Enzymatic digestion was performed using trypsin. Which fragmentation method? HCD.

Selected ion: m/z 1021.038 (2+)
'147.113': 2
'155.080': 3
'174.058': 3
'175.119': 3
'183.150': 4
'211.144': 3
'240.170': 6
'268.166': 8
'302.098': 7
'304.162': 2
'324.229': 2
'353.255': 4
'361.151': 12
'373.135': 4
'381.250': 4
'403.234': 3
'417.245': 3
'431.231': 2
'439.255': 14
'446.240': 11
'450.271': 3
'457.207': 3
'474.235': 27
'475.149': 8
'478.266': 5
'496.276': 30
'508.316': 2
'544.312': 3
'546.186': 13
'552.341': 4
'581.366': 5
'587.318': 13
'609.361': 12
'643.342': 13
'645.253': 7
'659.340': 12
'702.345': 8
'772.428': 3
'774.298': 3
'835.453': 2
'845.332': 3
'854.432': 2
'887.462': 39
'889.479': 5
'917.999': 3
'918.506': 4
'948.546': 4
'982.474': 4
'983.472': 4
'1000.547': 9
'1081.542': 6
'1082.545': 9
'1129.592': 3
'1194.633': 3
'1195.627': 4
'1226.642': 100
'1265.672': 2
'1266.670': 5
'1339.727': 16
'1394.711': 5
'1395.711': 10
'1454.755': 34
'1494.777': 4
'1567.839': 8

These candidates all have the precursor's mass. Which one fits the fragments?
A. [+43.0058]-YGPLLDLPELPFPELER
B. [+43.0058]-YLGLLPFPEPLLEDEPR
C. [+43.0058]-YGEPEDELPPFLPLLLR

A fits best. Matched b and y ions: 16 for A, 2 for B and 3 for C.

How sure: almost certain, 99%
Matched peaks: 1226.642 y(10), 887.462 y(7), 1454.755 y(12), 474.235 b(4), 1339.727 y(11), 439.255 internal PLLD, 587.318 b(5), 643.342 y(5), 361.151 b(3), 446.240 a(4), 1000.547 y(8), 702.345 b(6), 1567.839 y(13), 268.166 internal GPL, 381.250 internal GPLL, 918.506 y(16)^2+ M+1, 552.341 internal PLLDL, 183.150 internal PL-28, 1129.592 y(9), 417.245 y(3), 175.119 y(1), 211.144 internal PL, 917.999 y(16)^2+, 155.080 internal GP, 324.229 internal PLL, 304.162 y(2)